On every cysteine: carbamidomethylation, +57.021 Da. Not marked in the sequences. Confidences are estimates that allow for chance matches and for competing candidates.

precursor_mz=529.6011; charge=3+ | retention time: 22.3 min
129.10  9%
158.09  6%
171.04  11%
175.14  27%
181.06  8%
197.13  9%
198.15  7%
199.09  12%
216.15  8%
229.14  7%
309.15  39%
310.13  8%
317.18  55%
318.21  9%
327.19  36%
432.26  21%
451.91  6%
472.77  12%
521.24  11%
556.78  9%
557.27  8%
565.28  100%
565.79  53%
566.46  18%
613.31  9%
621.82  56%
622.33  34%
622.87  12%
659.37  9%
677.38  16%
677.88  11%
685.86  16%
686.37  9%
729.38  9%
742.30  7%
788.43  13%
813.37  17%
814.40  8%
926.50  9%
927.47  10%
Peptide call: ESQLANREQVDAAR (prob. 99%)
PTMs: none | Backbone bonds with an ion: 10 of 13 | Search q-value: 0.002 | Source protein: NAD(P)-binding domain-containing protein (CHLRE_06g269050v5, A0A2K3DN68) | Protein positions: 342-355
Fragment annotation: 158.09 y1-17, 175.14 y1, 199.09 b2-18, 229.14 y2-17, 317.18 y3, 327.19 b3-18, 432.26 y4, 472.77 y8^2+, 521.24 y9-17^2+ or y9-18^2+, 556.78 y10-17^2+ or y10-18^2+, 565.28 y10^2+, 613.31 y11-17^2+ or y11-18^2+, 621.82 y11^2+, 659.37 y6, 685.86 y12^2+, 729.38 y13^2+, 788.43 y7, 926.50 y8-18, 927.47 y8-17

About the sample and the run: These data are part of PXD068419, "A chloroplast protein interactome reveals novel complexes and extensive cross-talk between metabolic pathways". Origin (species): Chlamydomonas reinhardtii. Experimental condition: material: cells; genotype: expressing Venus-3xFLAG-tagged chloroplast protein; treatment: anti-FLAG affinity purification; medium: TP medium, air bubbling, 150 umol photons m-2 s-1 light; extract: FLAG pull-down eluate, in-gel tryptic digest. Protein cleavage by trypsin. Run on Orbitrap Fusion Lumos. Fragment tolerance: 0.5 m/z.